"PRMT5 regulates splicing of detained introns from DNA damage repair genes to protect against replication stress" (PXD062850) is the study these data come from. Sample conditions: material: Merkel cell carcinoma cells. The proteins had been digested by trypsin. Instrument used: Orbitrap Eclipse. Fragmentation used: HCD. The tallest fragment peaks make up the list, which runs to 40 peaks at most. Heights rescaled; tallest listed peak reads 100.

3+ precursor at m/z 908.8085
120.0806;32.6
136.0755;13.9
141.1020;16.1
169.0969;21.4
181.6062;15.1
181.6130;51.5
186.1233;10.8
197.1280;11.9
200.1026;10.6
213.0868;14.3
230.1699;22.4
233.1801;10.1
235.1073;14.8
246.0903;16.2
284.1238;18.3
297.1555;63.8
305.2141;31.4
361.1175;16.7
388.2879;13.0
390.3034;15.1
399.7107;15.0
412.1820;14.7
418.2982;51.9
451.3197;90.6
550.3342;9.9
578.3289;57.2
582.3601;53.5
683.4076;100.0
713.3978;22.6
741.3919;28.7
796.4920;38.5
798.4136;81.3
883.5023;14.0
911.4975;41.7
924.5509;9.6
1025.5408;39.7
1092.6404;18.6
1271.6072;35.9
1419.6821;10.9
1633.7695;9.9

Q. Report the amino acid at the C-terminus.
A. It is lysine (K).

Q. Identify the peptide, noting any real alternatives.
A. [+304.2071]-LC[+57.0215]YGLNMDFVDPAQITMK[+304.2071] (99%)

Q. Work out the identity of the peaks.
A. y3 = 683.4076 | y1 = 451.3197 | b4 = 798.4136 | internal PAQ = 297.1555 | b2 = 578.3289 | y2 = 582.3601 | b1 = 418.2982 | b5 = 911.4975 | b6 = 1025.5408 | y4 = 796.4920 | b8 = 1271.6072 | immonium F = 120.0806 | whole tag = 305.2141 | b3 = 741.3919 | a3 = 713.3978 | internal PA = 169.0969 | y7 = 1092.6404 | internal DPA = 284.1238 | internal NMD = 361.1175 | internal NM = 246.0903 | internal PA-CO = 141.1020 | a1 = 390.3034 | internal DPAQ = 412.1820 | internal DP = 213.0868 | a5 = 883.5023 | immonium Y = 136.0755 | internal AQ = 200.1026 | a2 = 550.3342 | y5 = 924.5509

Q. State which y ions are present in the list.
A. y1, y2, y3, y4, y5 and y7.

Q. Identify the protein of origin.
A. Ribonucleoside-diphosphate reductase large subunit (RRM1, P23921), residues 25 to 42.